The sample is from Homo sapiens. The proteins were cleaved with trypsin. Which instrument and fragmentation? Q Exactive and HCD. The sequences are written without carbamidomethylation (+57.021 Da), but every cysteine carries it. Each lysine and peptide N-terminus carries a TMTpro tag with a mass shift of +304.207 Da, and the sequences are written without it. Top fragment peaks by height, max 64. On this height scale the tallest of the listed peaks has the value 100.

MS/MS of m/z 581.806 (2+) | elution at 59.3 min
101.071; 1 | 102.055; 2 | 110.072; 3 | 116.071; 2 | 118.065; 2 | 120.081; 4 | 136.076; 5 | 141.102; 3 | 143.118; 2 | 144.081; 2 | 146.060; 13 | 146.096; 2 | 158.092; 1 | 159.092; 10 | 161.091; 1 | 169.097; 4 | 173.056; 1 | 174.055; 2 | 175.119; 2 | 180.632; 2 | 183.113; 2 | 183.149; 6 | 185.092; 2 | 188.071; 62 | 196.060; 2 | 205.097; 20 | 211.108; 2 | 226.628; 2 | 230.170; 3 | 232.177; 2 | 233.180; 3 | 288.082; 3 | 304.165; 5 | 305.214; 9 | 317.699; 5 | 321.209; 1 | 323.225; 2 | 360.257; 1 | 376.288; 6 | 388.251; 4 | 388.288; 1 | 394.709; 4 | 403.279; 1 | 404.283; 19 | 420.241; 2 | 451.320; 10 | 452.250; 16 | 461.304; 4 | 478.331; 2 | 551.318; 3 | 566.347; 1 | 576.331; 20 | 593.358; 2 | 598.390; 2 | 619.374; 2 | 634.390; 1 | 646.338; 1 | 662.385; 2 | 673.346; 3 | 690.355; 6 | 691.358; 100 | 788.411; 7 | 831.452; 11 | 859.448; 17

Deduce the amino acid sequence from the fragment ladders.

The precursor's neutral mass is 1161.597 Da, given m/z 581.806 and charge 2+.

With a proton (1.007) as the starting point, the b ladder from the N-terminus reads:
b1 404.283: +403.276 = V with the terminal +304.21
b2 461.304: +57.021 = G
b3 576.331: +115.027 = D
b4 691.358: +115.027 = D
b5 788.411: +97.053 = P
b6 859.448: +71.037 = A
Remaining mass between the last b ion and MH+ - H2O: 285.15 = possibly E + R, or V + W

Reading, N- to C-terminus: VGDDPA[gap 285.15] (unresolved stretches are given as masses).

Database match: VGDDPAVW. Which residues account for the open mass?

The gap of 285.15 is VW, calculated 285.148.
The whole peptide comes to 1161.599 Da, against 1161.597 measured.

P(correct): 0.99
Peak labels:
internal PA-CO: 141.102
immonium W: 159.092
internal PA: 169.097
internal GD: 173.056
y1: 205.097
internal GDD: 288.082
y2: 304.165
cleaved tag: 305.214
a1: 376.288
b1: 404.283
b2: 461.304
b3: 576.331
b4-H2O: 673.346
b4: 691.358
b5: 788.411
a6: 831.452
b6: 859.448